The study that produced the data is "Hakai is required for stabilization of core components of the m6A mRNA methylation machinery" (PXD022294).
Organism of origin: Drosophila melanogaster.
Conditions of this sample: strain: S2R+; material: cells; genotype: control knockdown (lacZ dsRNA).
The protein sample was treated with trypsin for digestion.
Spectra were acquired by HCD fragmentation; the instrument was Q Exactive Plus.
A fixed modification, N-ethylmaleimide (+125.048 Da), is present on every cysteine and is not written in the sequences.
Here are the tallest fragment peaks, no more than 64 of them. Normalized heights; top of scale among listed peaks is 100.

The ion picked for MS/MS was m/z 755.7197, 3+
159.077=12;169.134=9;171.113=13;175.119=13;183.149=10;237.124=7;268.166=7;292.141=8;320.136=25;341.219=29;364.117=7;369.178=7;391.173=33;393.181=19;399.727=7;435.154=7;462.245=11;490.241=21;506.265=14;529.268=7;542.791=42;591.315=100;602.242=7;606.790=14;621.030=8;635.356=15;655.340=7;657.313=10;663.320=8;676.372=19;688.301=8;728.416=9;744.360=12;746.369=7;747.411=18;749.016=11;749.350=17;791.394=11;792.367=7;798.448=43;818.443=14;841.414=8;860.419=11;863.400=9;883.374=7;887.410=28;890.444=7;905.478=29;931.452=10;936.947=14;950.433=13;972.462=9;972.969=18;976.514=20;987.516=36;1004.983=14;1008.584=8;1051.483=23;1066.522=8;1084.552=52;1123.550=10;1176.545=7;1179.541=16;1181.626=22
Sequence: SAEDAQSKPVAPPPVSFSEPPK
Estimated confidence: 90%
Modifications: none; Bonds covered: 8 of 21; From protein: LD36341p (Smg5, Q9V414); Protein positions: 663-684; Protein's organism: Drosophila melanogaster; Measured neutral mass: 2264.137 Da; Order not shown by the fragments: S1-A2, E3-Q6, S7-P9, V10-A11, P14-V15, S16-E19, P20-K22
Marked peaks:
159.077=12 "b2";169.134=9 "?";171.113=13 "y3 2+";175.119=13 "?";183.149=10 "?";237.124=7 "?";268.166=7 "internal PVA";292.141=8 "?";320.136=25 "?";341.219=29 "y3";364.117=7 "?";369.178=7 "?";391.173=33 "?";393.181=19 "?";399.727=7 "?";435.154=7 "?";462.245=11 "?";490.241=21 "?";506.265=14 "?";529.268=7 "?";542.791=42 "y10 2+";591.315=100 "y11 2+";602.242=7 "b6";606.790=14 "?";621.030=8 "?";635.356=15 "?";655.340=7 "?";657.313=10 "?";663.320=8 "?";676.372=19 "y13 2+";688.301=8 "?";728.416=9 "?";744.360=12 "?";746.369=7 "?";747.411=18 "?";749.016=11 "?";749.350=17 "?";791.394=11 "y7";792.367=7 "?";798.448=43 "?";818.443=14 "?";841.414=8 "?";860.419=11 "?";863.400=9 "?";883.374=7 "?";887.410=28 "?";890.444=7 "?";905.478=29 "?";931.452=10 "?";936.947=14 "?";950.433=13 "?";972.462=9 "?";972.969=18 "?";976.514=20 "?";987.516=36 "y9";1004.983=14 "?";1008.584=8 "?";1051.483=23 "?";1066.522=8 "b11-H2O";1084.552=52 "?";1123.550=10 "?";1176.545=7 "?";1179.541=16 "?";1181.626=22 "y11"